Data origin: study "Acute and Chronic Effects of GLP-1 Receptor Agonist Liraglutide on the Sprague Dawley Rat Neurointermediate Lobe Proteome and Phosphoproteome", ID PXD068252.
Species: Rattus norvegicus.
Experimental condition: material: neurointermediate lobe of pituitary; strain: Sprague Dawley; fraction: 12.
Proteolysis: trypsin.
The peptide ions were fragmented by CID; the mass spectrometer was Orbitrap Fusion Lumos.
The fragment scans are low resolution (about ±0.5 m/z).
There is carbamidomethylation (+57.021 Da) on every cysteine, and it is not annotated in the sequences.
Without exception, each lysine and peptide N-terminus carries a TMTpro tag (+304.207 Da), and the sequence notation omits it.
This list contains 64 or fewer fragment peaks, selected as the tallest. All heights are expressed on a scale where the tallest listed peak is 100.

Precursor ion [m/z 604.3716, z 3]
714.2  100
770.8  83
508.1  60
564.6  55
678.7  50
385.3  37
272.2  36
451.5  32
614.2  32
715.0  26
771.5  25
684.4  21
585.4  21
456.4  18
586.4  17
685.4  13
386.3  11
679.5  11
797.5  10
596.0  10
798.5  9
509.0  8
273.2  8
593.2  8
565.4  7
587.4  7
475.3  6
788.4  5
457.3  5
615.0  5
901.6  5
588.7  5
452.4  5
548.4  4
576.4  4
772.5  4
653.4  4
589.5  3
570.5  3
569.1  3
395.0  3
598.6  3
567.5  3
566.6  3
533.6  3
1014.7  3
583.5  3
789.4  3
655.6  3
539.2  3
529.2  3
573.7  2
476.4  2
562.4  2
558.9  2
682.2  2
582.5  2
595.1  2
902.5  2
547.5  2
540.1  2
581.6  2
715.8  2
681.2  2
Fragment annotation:
m/z 272.2: y2
m/z 385.3: y3
m/z 386.3: y3 M+1
m/z 451.5: b6++
m/z 456.4: y4
m/z 475.3: b2
m/z 476.4: b2 M+1
m/z 508.1: b7++
m/z 564.6: b8++
m/z 585.4: y5
m/z 614.2: b9++
m/z 678.7: b10++
m/z 684.4: y6
m/z 714.2: b11++
m/z 770.8: b12++
m/z 788.4: b5
m/z 789.4: b5 M+1
m/z 797.5: y7
m/z 901.6: b6
m/z 902.5: b6 M+1
m/z 1014.7: b7
Likeliest peptide: AVPSELLLVEAIPR (almost certain, 99%)
Mods: only the fixed ones
Matched intensity: 71%
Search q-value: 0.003
Protein: Acyl-CoA synthetase family member 3 (Acsf3, D3ZUX7)
Position in protein: 626-639
Measured neutral mass: 1810.093 Da